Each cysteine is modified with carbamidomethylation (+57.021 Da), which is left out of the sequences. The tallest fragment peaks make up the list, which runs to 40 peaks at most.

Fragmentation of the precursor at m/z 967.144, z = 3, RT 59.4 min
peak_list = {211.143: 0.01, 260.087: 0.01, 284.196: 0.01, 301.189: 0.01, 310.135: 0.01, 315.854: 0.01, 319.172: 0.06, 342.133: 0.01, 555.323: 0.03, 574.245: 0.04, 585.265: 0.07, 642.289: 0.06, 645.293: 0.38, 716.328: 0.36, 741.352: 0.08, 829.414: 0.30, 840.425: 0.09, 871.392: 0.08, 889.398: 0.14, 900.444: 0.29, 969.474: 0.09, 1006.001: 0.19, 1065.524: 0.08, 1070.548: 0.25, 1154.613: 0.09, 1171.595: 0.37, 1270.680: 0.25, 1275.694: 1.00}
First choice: DGSLGGSPFAPPDFQGVVTGLALAPNDGSR (probable, 90%)
Mods: none | Explained intensity: 65% | Cleavages seen: 11 of 29 | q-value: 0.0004 | Protein: Alpha-1,6-glucosidases pullulanase-type C-terminal domain-containing protein (PPAR00522_LOCUS4081, A0A7S0UVW4) | Residues the ladder does not order: D1-S3, L4-S7, P8-A10, P11-V17, G20-L21, P25-D27, G28-R30
Peak identities: y3 at 319.17 | y6 at 645.29 | y7 at 716.33 | y8 at 829.41 | y9 at 900.44 | y11 at 1070.55 | y12 at 1171.60 | y13 at 1270.68 | y20 2+ at 1006.00 | b3 at 260.09 | b7 at 574.25 | b10 at 889.40 | b10-H2O at 871.39 | int(PPDFQ) at 585.27 | int(PPDFQG) at 642.29

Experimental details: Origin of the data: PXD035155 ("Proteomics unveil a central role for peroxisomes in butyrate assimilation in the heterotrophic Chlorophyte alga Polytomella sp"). Biological source: Polytomella sp. SAG 198.80. Experimental condition: strain: SAG 198.80; material: cells; medium: HBP medium with butyrate (1 gC/L); time: exponential growth phase. The digestion used trypsin. Acquired on Q Exactive HF.